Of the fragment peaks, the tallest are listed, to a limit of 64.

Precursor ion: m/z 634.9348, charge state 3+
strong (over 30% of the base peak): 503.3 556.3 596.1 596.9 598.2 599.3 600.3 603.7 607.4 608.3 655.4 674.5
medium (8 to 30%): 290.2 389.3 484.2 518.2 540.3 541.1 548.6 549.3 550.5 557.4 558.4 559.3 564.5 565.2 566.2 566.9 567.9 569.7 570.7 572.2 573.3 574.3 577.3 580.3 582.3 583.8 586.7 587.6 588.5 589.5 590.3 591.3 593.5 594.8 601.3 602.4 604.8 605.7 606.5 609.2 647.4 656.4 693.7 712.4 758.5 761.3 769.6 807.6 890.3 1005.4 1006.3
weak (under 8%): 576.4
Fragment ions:
290.2: y2 +DR
389.3: y3 +V
518.2: y4 +E
647.4: y5 +E
890.3: y6 +Y(ph)
1005.4: y7 +D
503.3: y7++
567.9: y8++ +E
596.1: y9++ +G
674.5: y11++ +VG
556.3: b5
655.4: b6 +V
712.4: b7 +G
807.6: b14++
557.4: b5 iso1
656.4: b6 iso1
Peptide candidates:
1. RNEGVVGGEDY(ph)EEVDR (confident, 99%)
Mods: phosphorylation on Y11
Chemical formula: C74H116N23O34P
Precursor error: +1.7 ppm
Intensity explained: 28%
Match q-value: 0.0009
From protein: E3 ubiquitin-protein ligase ZNF598 (ZNF598, Q86UK7)
Residues the ladder does not order: R1-V5, D15-R16

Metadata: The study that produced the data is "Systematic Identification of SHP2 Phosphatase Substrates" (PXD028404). Sample organism: Homo sapiens. Conditions of this sample: strain: HEK293 SHP2 knockout; material: cells; genotype: SHP2 C459S/D425A substrate-trapping mutant; treatment: EGF; extract: global, PT66 phosphotyrosine antibody and PolyMAC enrichment. Digestion: trypsin. The instrument in this experiment was LTQ Orbitrap Velos; ions were fragmented by CID. Fragments were measured at unit resolution, so match them within 0.5 m/z.